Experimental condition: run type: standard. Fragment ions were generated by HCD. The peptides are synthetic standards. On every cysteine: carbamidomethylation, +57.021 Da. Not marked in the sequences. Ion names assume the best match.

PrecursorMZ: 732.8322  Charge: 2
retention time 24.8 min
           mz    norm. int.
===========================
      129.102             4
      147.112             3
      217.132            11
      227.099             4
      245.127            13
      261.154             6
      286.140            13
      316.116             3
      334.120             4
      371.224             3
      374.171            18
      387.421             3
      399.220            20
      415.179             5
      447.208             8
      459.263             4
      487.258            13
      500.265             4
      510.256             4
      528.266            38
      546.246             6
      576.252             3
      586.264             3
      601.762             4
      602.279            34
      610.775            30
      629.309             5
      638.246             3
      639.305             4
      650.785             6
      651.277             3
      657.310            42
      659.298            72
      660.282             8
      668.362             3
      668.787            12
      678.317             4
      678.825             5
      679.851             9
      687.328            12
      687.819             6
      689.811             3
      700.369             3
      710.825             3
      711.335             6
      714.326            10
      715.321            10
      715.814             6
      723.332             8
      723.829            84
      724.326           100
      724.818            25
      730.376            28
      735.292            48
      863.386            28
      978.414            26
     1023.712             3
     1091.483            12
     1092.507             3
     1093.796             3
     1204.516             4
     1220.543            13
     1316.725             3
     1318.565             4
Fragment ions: y1-H2O = 129.102; y1 = 147.112; a2 = 217.132; b2 = 245.127; y2 = 261.154; b3 = 374.171; a4 = 459.263; b4 = 487.258; y9++ = 546.246; y10-H2O++ = 601.762; b5 = 602.279; y10++ = 610.775; y5 = 638.246; b11-H2O++ = 650.785; b11-NH3++ = 651.277; y11++ = 659.298; parent-H2O++ = 723.829; parent-NH3++ = 724.326; b6 = 730.376; y6 = 735.292; y7 = 863.386; y8 = 978.414; y9 = 1091.483; b10 = 1204.516; y10 = 1220.543; b11 = 1318.565
Possible peptides:
  FPEIDKPCGCNK, near certain, 99%
Calculated monoisotopic mass: 1463.6537 Da | Share of listed intensity explained: 65% | Precursor neutral mass: 1463.650 Da | Residues whose order the peaks leave open: C8-C10